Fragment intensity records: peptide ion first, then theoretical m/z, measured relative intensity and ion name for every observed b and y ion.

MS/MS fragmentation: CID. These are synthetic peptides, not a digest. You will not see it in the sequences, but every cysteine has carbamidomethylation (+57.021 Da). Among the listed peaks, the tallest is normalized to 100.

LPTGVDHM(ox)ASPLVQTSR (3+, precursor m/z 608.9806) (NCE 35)
-----
- 175.119 1 y1
- 211.144 5 b2
- 246.132 1 y4 2+
- 262.151 1 y2
- 295.666 2 y5 2+
- 312.192 1 b3
- 352.208 2 y6 2+
- 360.687 2 b7 2+
- 363.199 3 y3
- 369.213 3 b4
- 400.735 30 y7 2+
- 434.205 9 b8 2+
- 444.251 4 y8 2+
- 468.282 8 b5
- 469.724 13 b9 2+
- 479.769 3 y9 2+
- 491.257 20 y4
- 513.240 41 b10 2+
- 553.287 16 y10 2+
- 561.766 12 b11 2+
- 583.309 14 b6
- 590.326 100 y5
- 618.308 4 b12 2+
- 667.842 9 b13 2+
- 703.410 9 y6
- 720.367 7 b7
- 728.864 4 y13 2+
- 731.872 6 b14 2+
- 782.395 3 b15 2+
- 800.462 41 y7
- 807.899 15 y15 2+
- 825.911 3 b16 2+
- 856.425 6 y16 2+
- 867.403 1 b8
- 887.495 11 y8
- 938.440 3 b9
- 958.532 3 y9
- 1025.472 11 b10
-----

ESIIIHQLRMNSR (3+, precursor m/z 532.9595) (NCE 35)
-----
- 175.119 3 y1
- 217.082 3 b2
- 254.121 1 y4 2+
- 262.151 2 y2
- 330.166 6 b3
- 332.171 4 y5 2+
- 347.200 1 b6 2+
- 376.194 1 y3
- 388.713 9 y6 2+
- 443.250 4 b4
- 452.743 18 y7 2+
- 507.234 3 y4
- 521.272 100 y8 2+
- 556.334 2 b5
- 577.814 70 y9 2+
- 611.342 2 b10 2+
- 634.356 69 y10 2+
- 663.336 5 y5
- 690.898 17 y11 2+
- 693.393 4 b6
- 711.880 10 b12 2+
- 734.414 6 y12 2+
- 776.420 1 y6
- 821.452 3 b7
- 934.536 1 b8
- 1267.705 1 y10
-----

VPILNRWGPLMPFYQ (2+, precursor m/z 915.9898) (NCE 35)
-----
- 310.140 8 y2
- 310.213 8 b3
- 423.297 1 b4
- 440.264 1 b7 2+
- 457.208 1 y3
- 517.301 1 b9 2+
- 537.340 5 b5
- 554.261 50 y4
- 573.843 1 b10 2+
- 639.363 3 b11 2+
- 685.301 12 y5
- 687.889 2 b12 2+
- 693.441 9 b6
- 704.845 1 y11 2+
- 761.387 9 y12 2+
- 761.424 9 b13 2+
- 798.385 1 y6
- 817.929 1 y13 2+
- 842.955 10 b14 2+
- 866.456 5 y14 2+
- 879.520 16 b7
- 895.438 12 y7
- 936.541 18 b8
- 952.460 9 y8
- 1033.594 1 b9
- 1138.539 7 y9
- 1146.678 17 b10
- 1277.719 100 b11
- 1294.640 3 y10
- 1374.771 1 b12
- 1408.683 5 y11
- 1521.767 7 y12
- 1521.840 7 b13
- 1634.851 1 y13
- 1684.903 1 b14
- 1731.904 1 y14
-----

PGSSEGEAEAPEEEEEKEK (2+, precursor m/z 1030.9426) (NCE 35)
-----
- 329.146 1 b4
- 404.250 7 y3
- 458.188 8 b5
- 515.210 5 b6
- 533.293 8 y4
- 609.280 2 y10 2+
- 644.252 16 b7
- 662.336 9 y5
- 673.802 1 y11 2+
- 709.320 1 y12 2+
- 715.289 11 b8
- 791.378 11 y6
- 802.352 3 y14 2+
- 844.332 29 b9
- 893.369 1 b17 2+
- 910.389 4 y16 2+
- 915.369 41 b10
- 920.421 11 y7
- 953.905 4 y17 2+
- 957.890 22 b18 2+
- 982.416 12 y18 2+
- 1049.463 2 y8
- 1141.464 6 b12
- 1146.516 100 y9
- 1217.553 60 y10
- 1270.507 5 b13
- 1346.596 18 y11
- 1399.550 6 b14
- 1417.633 29 y12
- 1528.592 6 b15
- 1546.676 3 y13
- 1603.697 15 y14
- 1657.635 6 b16
- 1732.740 1 y15
- 1785.730 2 b17
- 1819.772 1 y16
- 1914.772 1 b18
- 1963.825 1 y18
-----

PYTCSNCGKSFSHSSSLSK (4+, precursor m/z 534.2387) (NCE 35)
-----
- 174.118 1 y3 2+
- 234.145 24 y2
- 249.133 1 y7 3+
- 261.123 52 b2
- 261.150 52 y5 2+
- 278.143 1 y8 3+
- 327.166 1 y9 3+
- 347.229 4 y3
- 356.177 1 y10 3+
- 362.171 21 b3
- 373.196 17 y7 2+
- 398.875 5 y11 3+
- 416.712 20 y8 2+
- 417.882 4 y12 3+
- 434.261 11 y4
- 471.226 18 y13 3+
- 490.246 18 y9 2+
- 509.543 59 b13 3+
- 521.293 94 y5
- 522.202 44 b4
- 538.251 2 y15 3+
- 538.554 2 b14 3+
- 591.595 58 y16 3+
- 596.575 8 b16 3+
- 597.809 4 y11 2+
- 608.325 100 y6
- 609.234 36 b5
- 634.270 16 b17 3+
- 651.766 34 b11 2+
- 663.281 33 b18 3+
- 679.632 2 y18 3+
- 695.282 7 b12 2+
- 706.335 28 y13 2+
- 723.277 6 b6
- 745.384 10 y7
- 763.357 14 y14 2+
- 763.811 14 b13 2+
- 806.873 71 y15 2+
- 807.327 71 b14 2+
- 832.416 9 y8
- 850.843 3 b15 2+
- 883.307 2 b7
- 886.888 24 y16 2+
- 894.359 3 b16 2+
- 937.412 6 y17 2+
- 940.329 3 b8
- 979.484 2 y9
- 1066.516 3 y10
- 1155.456 1 b10
-----

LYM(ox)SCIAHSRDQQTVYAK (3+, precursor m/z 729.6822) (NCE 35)
-----
- 218.150 1 y2
- 277.155 10 b2
- 291.168 1 y5 2+
- 355.198 1 y6 2+
- 381.213 8 y3
- 419.227 1 y7 2+
- 424.190 9 b3
- 480.282 6 y4
- 511.222 4 b4
- 540.236 5 b9 2+
- 554.791 10 y9 2+
- 581.329 9 y5
- 598.307 43 y10 2+
- 666.836 63 y11 2+
- 675.800 44 b11 2+
- 702.355 100 y12 2+
- 739.829 4 b12 2+
- 758.897 35 y13 2+
- 784.337 4 b6
- 803.859 6 b13 2+
- 837.446 24 y7
- 838.912 50 y14 2+
- 854.383 5 b14 2+
- 855.374 13 b7
- 952.473 4 y8
- 985.448 24 b16 2+
- 992.433 11 b8
- 1079.465 3 b9
- 1108.575 1 y9
- 1195.607 1 y10
- 1235.566 1 b10
- 1332.666 1 y11
- 1350.593 1 b11
- 1403.703 1 y12
- 1478.651 1 b12
-----

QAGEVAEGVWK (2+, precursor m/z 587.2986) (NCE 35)
-----
- 200.103 3 b2
- 257.124 1 b3
- 333.192 35 y2
- 345.184 1 y6 2+
- 386.167 6 b4
- 394.719 1 y7 2+
- 432.261 3 y3
- 459.240 1 y8 2+
- 485.235 7 b5
- 487.751 3 y9 2+
- 489.282 35 y4
- 523.269 1 y10 2+
- 556.273 3 b6
- 618.325 37 y5
- 685.315 4 b7
- 689.362 100 y6
- 742.337 1 b8
- 788.430 66 y7
- 841.405 7 b9
- 917.473 3 y8
- 974.494 25 y9
- 1027.484 3 b10
- 1045.531 3 y10
-----

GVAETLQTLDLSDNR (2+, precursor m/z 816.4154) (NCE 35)
-----
- 228.134 1 b3
- 289.162 22 y2
- 357.177 4 b4
- 404.189 21 y3
- 458.225 8 b5
- 467.235 1 y8 2+
- 491.221 78 y4
- 571.309 27 b6
- 604.305 38 y5
- 638.331 2 y11 2+
- 699.367 27 b7
- 702.852 11 y12 2+
- 719.332 100 y6
- 787.905 18 y14 2+
- 800.415 19 b8
- 832.416 46 y7
- 913.499 38 b9
- 933.464 75 y8
- 1028.526 23 b10
- 1061.522 67 y9
- 1141.610 49 b11
- 1174.606 25 y10
- 1228.642 19 b12
- 1275.654 23 y11
- 1343.669 13 b13
- 1404.697 3 y12
- 1457.712 4 b14
- 1475.734 2 y13
-----

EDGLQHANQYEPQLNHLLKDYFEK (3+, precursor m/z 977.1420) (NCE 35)
-----
- 276.155 1 y2
- 302.098 1 b3
- 351.161 5 y5 2+
- 376.172 1 b7 2+
- 415.182 2 b4
- 415.208 2 y6 2+
- 423.224 5 y3
- 433.194 1 b8 2+
- 497.223 1 b9 2+
- 528.292 1 y8 2+
- 543.241 5 b5
- 578.755 2 b10 2+
- 586.287 50 y4
- 596.822 8 y9 2+
- 643.276 4 b11 2+
- 653.843 6 y10 2+
- 680.300 12 b6
- 701.314 22 y5
- 710.385 13 y11 2+
- 751.337 15 b7
- 774.414 4 y12 2+
- 812.374 8 b14 2+
- 822.941 96 y13 2+
- 829.409 22 y6
- 865.380 10 b8
- 869.395 7 b15 2+
- 887.462 15 y14 2+
- 937.924 18 b16 2+
- 942.493 28 y7
- 968.994 9 y15 2+
- 993.438 9 b9
- 994.466 12 b17 2+
- 1033.023 16 y16 2+
- 1051.009 17 b18 2+
- 1055.577 21 y8
- 1090.045 67 y17 2+
- 1115.056 6 b19 2+
- 1125.563 87 y18 2+
- 1156.502 10 b10
- 1172.569 39 b20 2+
- 1192.636 17 y9
- 1194.093 100 y19 2+
- 1254.101 12 b21 2+
- 1258.122 7 y20 2+
- 1285.544 49 b11
- 1306.679 17 y10
- 1314.664 1 y21 2+
- 1327.635 15 b22 2+
- 1392.157 16 b23 2+
- 1400.688 3 y23 2+
- 1419.763 9 y11
- 1510.656 2 b13
- 1547.822 2 y12
- 1623.740 4 b14
- 1644.874 17 y13
- 1737.783 3 b15
- 1773.917 2 y14
- 1874.842 1 b16
- 1936.980 1 y15
- 1987.926 1 b17
-----

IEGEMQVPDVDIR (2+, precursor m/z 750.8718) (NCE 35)
-----
- 243.134 2 b2
- 288.203 9 y2
- 300.155 1 b3
- 403.230 4 y3
- 407.227 1 y7 2+
- 429.198 4 b4
- 471.256 1 y8 2+
- 502.298 4 y4
- 536.776 1 y9 2+
- 560.238 3 b5
- 601.298 1 y10 2+
- 617.325 1 y5
- 629.808 2 y11 2+
- 688.297 7 b6
- 694.330 3 y12 2+
- 714.378 100 y6
- 787.365 38 b7
- 813.446 19 y7
- 884.418 1 b8
- 941.505 12 y8
- 999.445 2 b9
- 1072.546 11 y9
- 1098.514 5 b10
- 1201.588 1 y10
- 1213.541 8 b11
- 1258.610 7 y11
- 1326.625 2 b12
- 1387.652 1 y12
-----

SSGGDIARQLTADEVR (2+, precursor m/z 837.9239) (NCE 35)
-----
- 232.093 1 b3
- 274.187 39 y2
- 289.114 1 b4
- 403.230 55 y3
- 404.141 14 b5
- 436.715 1 b9 2+
- 466.246 1 y8 2+
- 517.225 2 b6
- 518.257 6 y4
- 543.781 1 b11 2+
- 544.296 3 y9 2+
- 579.299 1 b12 2+
- 579.815 5 y10 2+
- 588.262 1 b7
- 589.294 7 y5
- 636.357 94 y11 2+
- 636.813 100 b13 2+
- 690.342 15 y6
- 693.870 3 y12 2+
- 701.334 3 b14 2+
- 722.381 2 y13 2+
- 744.363 10 b8
- 750.868 10 b15 2+
- 750.892 10 y14 2+
- 794.408 4 y15 2+
- 803.426 14 y7
- 872.422 6 b9
- 931.484 18 y8
- 985.506 11 b10
- 1086.554 6 b11
- 1087.585 4 y9
- 1157.591 8 b12
- 1158.623 6 y10
- 1272.618 95 b13
- 1386.734 1 y12
- 1401.661 55 b14
- 1443.755 1 y13
- 1500.729 14 b15
- 1500.776 14 y14
- 1587.808 1 y15
-----

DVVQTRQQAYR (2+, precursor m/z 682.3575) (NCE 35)
-----
- 215.103 2 b2
- 314.171 1 b3
- 333.172 1 y5 2+
- 338.182 2 y2
- 350.193 1 b6 2+
- 409.219 2 y3
- 411.222 1 y6 2+
- 414.222 1 b7 2+
- 442.230 1 b4
- 461.746 2 y7 2+
- 478.251 1 b8 2+
- 537.278 3 y4
- 543.277 1 b5
- 575.310 4 y9 2+
- 595.302 1 b10 2+
- 624.844 100 y10 2+
- 665.337 8 y5
- 699.378 2 b6
- 821.438 1 y6
- 827.437 2 b7
- 922.485 1 y7
- 955.496 4 b8
- 1026.533 5 b9
- 1050.544 1 y8
- 1149.612 1 y9
- 1189.596 10 b10
- 1248.681 1 y10
-----